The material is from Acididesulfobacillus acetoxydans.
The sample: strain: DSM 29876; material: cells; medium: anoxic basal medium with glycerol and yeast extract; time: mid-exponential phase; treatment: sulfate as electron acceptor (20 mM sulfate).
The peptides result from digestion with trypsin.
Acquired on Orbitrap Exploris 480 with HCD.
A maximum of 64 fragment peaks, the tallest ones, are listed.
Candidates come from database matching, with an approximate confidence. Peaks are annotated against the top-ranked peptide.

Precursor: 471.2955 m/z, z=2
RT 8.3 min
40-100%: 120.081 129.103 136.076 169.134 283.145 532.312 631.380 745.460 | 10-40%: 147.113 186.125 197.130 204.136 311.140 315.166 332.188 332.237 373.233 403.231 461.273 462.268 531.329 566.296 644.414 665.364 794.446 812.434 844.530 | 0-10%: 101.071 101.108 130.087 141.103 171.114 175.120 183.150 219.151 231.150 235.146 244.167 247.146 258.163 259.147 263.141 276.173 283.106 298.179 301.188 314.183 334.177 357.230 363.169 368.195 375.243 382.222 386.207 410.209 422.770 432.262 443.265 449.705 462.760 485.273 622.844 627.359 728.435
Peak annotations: y1 175.120, y3 432.262, y4 531.329, y5 644.414, y6 745.460, y6^2+ 373.233, y7 844.530, y7^2+ 422.770, b2 197.130, b3 298.179, y6-NH3 728.435, a2 169.134, immonium K 101.108
Best hit: PVTLVKER
Chance of being right: 0.99
Precursor error: +6.2 ppm
Explained intensity: 22%
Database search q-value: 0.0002
Taxon: Acididesulfobacillus acetoxydans
Observed mass: 940.576 Da
Residues whose order the peaks leave open: K6-E7
Probably co-isolated: KFVYAQGK (2+), giving y1 147.113, y2 204.136, b2 276.173, b3 375.243, y4 403.231, y5 566.296, y6 665.364, y7 812.434